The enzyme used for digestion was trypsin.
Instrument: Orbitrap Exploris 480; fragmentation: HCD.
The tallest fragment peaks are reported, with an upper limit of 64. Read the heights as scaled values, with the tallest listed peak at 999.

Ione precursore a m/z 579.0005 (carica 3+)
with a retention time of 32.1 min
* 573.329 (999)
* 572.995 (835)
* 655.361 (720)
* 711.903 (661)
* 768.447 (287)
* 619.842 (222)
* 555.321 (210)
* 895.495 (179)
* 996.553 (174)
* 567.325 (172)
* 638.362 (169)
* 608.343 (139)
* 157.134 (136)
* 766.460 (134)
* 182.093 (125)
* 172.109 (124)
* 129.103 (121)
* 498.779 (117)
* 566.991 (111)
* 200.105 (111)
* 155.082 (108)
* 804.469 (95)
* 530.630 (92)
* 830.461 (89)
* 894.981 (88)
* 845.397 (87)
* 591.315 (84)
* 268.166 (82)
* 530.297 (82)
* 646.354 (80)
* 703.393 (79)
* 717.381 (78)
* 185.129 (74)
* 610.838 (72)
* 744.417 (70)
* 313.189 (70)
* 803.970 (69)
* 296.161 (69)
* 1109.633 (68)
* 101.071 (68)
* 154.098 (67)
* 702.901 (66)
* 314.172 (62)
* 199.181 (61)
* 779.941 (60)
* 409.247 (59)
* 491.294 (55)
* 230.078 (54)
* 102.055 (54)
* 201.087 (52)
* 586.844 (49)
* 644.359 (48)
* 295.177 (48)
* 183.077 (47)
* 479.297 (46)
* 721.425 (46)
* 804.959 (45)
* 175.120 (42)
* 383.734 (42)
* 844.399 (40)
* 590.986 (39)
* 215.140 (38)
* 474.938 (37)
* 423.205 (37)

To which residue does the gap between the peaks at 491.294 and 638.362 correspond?
The gap equals 147.068 and corresponds to phenylalanine (F), which has a residue mass of 147.068.

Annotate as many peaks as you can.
{"y4+": 491.294, "y5+": 638.362, "y6+": 766.460, "y6++": 383.734, "y7+": 895.495, "y8+": 996.553, "y8++": 498.779, "y9+": 1109.633, "y9++": 555.321, "y10++": 619.842, "y11++": 655.361, "y12++": 711.903, "y12+++": 474.938, "y13++": 768.447, "y14++": 803.970, "b2+": 200.105, "b3+": 313.189, "y1-H2O+": 129.103, "y10-H2O++": 610.838, "y11-H2O++": 646.354, "y12-H2O++": 702.901, "y12-NH3++": 703.393, "b2-H2O+": 182.093, "b2-NH3+": 183.077, "b3-H2O+": 295.177, "b3-NH3+": 296.161, "b4-NH3+": 409.247, "b5-H2O+": 479.297, "b6-H2O+": 608.343, "b7-H2O+": 721.425, "a1+": 101.071, "a2+": 172.109, "precursor-H2O+++": 572.995, "precursor-NH3+++": 573.329, "internal-AI-CO": 157.134, "internal-AI": 185.129, "internal-AE": 201.087, "internal-LT": 215.140, "internal-LAE": 314.172, "E immonium": 102.055, "y14++ isotope": 804.469}

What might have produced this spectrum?
QAILAELTEKFRTSK (confidence 99%)